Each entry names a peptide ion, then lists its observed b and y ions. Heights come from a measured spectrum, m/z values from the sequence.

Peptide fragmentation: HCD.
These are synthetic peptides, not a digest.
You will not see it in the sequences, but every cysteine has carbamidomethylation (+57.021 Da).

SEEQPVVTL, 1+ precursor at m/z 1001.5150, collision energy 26
217.082 7 b2
233.150 1 y2
332.218 7 y3
346.124 10 b3
431.286 1 y4
474.183 33 b4
528.339 100 y5
571.236 10 b5
656.398 6 y6
670.304 43 b6
769.373 61 b7
785.440 1 y7
870.420 20 b8

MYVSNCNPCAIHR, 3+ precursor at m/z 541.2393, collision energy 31
175.119 24 y1
295.111 39 b2
312.178 24 y2
377.195 24 y6^2
394.180 10 b3
425.262 15 y3
434.216 3 y7^2
496.299 21 y4
514.232 6 y8^2
571.253 11 y9^2
614.769 34 y10^2
656.330 16 y5
664.303 26 y11^2
745.835 13 y12^2
753.382 100 y6
755.285 2 b6
867.425 24 y7
1027.456 15 y8
1126.411 2 b9
1141.499 3 y9
1228.531 7 y10

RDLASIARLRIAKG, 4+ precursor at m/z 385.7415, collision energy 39
138.089 1 y3^2
204.134 7 y2
272.135 100 b2
275.171 2 y3
384.904 19 b10^3
385.219 42 b3
388.255 2 y4
407.275 1 y7^2
422.598 5 b11^3
442.259 2 b8^2
442.793 5 y8^2
446.277 4 b12^3
456.257 11 b4
488.976 1 b13^3
498.801 2 b9^2
499.335 5 y9^2
542.851 14 y10^2
576.852 2 b10^2
578.370 8 y11^2
633.394 1 b11^2
656.373 1 b6
657.441 9 y6

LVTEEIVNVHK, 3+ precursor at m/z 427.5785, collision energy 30
147.113 52 y1
213.160 44 b2
284.172 53 y2
298.679 9 y5^2
314.207 8 b3
383.240 23 y3
419.743 9 y7^2
484.264 14 y8^2
497.283 70 y4
534.788 52 y9^2
572.293 13 b5
584.322 15 y10^2
596.352 100 y5
709.436 54 y6
838.478 96 y7
967.521 25 y8

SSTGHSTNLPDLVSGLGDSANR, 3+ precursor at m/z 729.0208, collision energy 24
175.071 1 b2
175.119 3 y1
289.162 3 y2
360.199 4 y3
366.685 3 y7^2
386.665 1 b8^2
395.196 2 y8^2
438.712 10 y9^2
443.207 4 b9^2
447.231 16 y4
470.199 2 b5
488.246 5 y10^2
491.733 3 b10^2
544.788 1 y11^2
549.247 34 b11^2
557.231 1 b6
562.258 20 y5
605.789 70 b12^2
619.279 97 y6
650.828 18 y13^2
655.323 35 b13^2
698.839 16 b14^2
707.370 3 y14^2
727.350 13 b15^2
732.363 21 y7
772.322 7 b8
783.892 7 b16^2
789.385 56 y8
812.402 3 b17^2
876.417 100 y9
885.406 46 b9
948.950 1 b20^2
975.485 18 y10
982.459 1 b10
1088.569 2 y11
1097.486 17 b11
1203.596 2 y12
1210.570 17 b12
1300.649 3 y13
1309.638 10 b13
1396.670 1 b14
1453.692 3 b15

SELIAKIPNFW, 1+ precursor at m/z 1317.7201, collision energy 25
217.082 1 b2
330.166 9 b3
352.166 1 y2
443.250 14 b4
514.287 19 b5
563.261 7 y4
642.382 14 b6
676.345 6 y5
755.466 100 b7
804.440 5 y6
852.519 2 b8
875.477 4 y7
966.562 2 b9
988.561 1 y8
1101.646 1 y9
1113.630 7 b10

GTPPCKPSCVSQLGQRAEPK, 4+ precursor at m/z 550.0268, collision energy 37
147.113 24 y1
159.076 17 b2
244.166 100 y2
393.217 4 y7^2
557.304 12 y10^2
606.838 3 y11^2
647.993 17 y17^3
680.344 7 y18^3
686.854 5 y12^2
730.370 8 y13^2
778.896 41 y14^2
785.426 36 y7
842.944 16 y15^2
898.510 20 y8
922.959 6 y16^2
1026.569 5 y9
1113.601 17 y10

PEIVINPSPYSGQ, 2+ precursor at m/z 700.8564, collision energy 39
147.076 54 y1
204.098 27 y2
227.103 100 b2
291.130 19 y3
340.187 100 b3
439.255 49 b4
454.193 3 y4
551.246 39 y5
552.339 10 b5
638.278 4 y6
666.382 10 b6
735.331 5 y7
763.435 1 b7
849.374 1 y8
850.467 1 b8

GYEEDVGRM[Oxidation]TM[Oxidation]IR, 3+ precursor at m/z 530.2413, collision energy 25
175.119 1 y1
221.092 18 b2
288.203 1 y2
350.135 3 b3
420.215 1 y6^2
435.238 1 y3
448.726 12 y7^2
453.701 1 b8^2
479.177 1 b4
498.260 9 y8^2
536.286 1 y4
555.773 14 y9^2
594.204 1 b5
620.295 38 y10^2
683.321 1 y5
684.816 100 y11^2
693.273 1 b6
766.348 1 y12^2

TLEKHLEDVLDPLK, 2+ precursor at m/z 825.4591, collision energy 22
147.113 6 y1
215.139 9 b2
344.182 17 b3
357.250 100 y3
472.277 35 y4
585.361 6 y5
589.824 13 y10^2
609.336 7 b5
647.338 5 b11^2
653.872 28 y11^2
684.429 20 y6
695.864 4 b12^2
718.393 33 y12^2
722.420 14 b6
752.406 16 b13^2
774.935 4 y13^2
799.456 10 y7
851.462 11 b7
928.499 18 y8
966.489 20 b8
1041.583 20 y9
1065.557 6 b9
1178.642 68 y10
1293.668 72 b11
1306.737 4 y11
1435.779 2 y12
1503.805 2 b13

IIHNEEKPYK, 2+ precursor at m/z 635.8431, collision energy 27
147.113 4 y1
227.175 4 b2
310.176 3 y2
364.234 16 b3
407.229 13 y3
478.277 3 b4
522.759 100 y8^2
535.324 5 y4
562.790 4 b9^2
579.301 13 y9^2
607.320 3 b5
664.366 3 y5
736.362 5 b6
793.409 5 y6
864.457 9 b7
907.452 19 y7
1044.511 18 y8
1124.573 4 b9

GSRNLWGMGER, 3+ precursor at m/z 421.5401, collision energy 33
145.061 1 b2
175.119 31 y1
181.095 1 y3^2
208.106 1 b4^2
246.615 2 y4^2
275.126 1 y5^2
301.162 6 b3
304.162 2 y2
357.688 3 b6^2
361.183 37 y3
368.166 1 y6^2
386.198 4 b7^2
415.205 28 b4
492.223 17 y4
528.289 33 b5
549.245 100 y5
559.780 1 y9^2
714.368 3 b6
735.324 7 y6
771.390 7 b7

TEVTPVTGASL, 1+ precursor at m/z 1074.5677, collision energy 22
219.134 1 y2
231.098 1 b2
330.166 2 b3
431.214 9 b4
448.240 8 y5
528.266 4 b5
627.335 29 b6
644.361 100 y7
728.383 21 b7
745.409 22 y8
785.404 10 b8
844.477 5 y9
856.441 50 b9
943.473 25 b10